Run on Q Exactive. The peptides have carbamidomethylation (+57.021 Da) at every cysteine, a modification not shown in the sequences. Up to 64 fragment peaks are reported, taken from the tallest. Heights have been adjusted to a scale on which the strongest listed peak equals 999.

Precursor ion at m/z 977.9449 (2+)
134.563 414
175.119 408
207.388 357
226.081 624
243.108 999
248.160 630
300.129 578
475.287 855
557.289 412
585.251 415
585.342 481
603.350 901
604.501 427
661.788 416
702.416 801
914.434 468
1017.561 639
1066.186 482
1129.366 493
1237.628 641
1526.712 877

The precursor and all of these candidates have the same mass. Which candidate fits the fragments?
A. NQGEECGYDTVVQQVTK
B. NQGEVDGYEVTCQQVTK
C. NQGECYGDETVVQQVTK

A: NQGEECGYDTVVQQVTK. The counts of b and y ions that match are 9 for A, 6 for B and 7 for C.

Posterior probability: 99%
Assigned peaks:
226.081	b2-NH3
243.108	b2
248.160	y2
300.129	b3
475.287	y4
585.342	y5-H2O
603.350	y5
702.416	y6
1017.561	y9
1237.628	y11
1526.712	y13